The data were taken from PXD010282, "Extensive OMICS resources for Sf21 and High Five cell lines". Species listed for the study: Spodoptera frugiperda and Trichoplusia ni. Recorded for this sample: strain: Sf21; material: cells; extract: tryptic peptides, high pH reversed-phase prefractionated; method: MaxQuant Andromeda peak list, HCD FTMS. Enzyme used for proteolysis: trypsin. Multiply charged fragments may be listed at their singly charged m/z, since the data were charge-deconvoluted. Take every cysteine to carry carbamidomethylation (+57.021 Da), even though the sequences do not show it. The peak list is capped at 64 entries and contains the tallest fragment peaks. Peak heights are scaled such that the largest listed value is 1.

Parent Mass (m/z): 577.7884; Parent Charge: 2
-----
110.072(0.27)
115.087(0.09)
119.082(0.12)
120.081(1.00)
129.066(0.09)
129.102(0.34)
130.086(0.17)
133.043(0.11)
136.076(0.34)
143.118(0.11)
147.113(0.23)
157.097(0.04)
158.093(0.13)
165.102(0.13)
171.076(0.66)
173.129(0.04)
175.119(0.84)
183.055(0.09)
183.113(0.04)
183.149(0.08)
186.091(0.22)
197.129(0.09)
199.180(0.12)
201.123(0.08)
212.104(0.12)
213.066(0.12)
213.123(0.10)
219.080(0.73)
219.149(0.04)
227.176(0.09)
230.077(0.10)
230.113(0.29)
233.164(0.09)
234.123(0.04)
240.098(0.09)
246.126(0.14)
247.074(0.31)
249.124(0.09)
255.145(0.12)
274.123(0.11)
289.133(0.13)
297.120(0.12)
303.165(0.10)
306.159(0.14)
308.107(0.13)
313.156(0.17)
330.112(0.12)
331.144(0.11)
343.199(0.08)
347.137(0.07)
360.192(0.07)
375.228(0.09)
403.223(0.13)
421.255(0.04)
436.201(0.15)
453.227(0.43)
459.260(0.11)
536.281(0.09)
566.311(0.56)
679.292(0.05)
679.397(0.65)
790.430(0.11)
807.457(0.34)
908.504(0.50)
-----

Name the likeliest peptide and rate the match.
DMTQLIFMR
Match confidence: 0.99

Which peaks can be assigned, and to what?
120.081: immonium F
175.119: y(1)
219.080: a(2)
679.397: y(5)
566.311: y(4)
908.504: y(7)
453.227: y(3)
807.457: y(6)
247.074: b(2)
230.113: int. TQ
436.201: y(3)-17
306.159: y(2)
158.093: y(1)-17
289.133: y(2)-17
199.180: int. LI-28
212.104: int. TQ-18
330.112: b(3)-18
790.430: y(6)-17
227.176: int. LI
343.199: int. TQL

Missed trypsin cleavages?
Zero.

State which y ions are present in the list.
y1, y2, y3, y4, y5, y6 and y7.

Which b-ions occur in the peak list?
b2.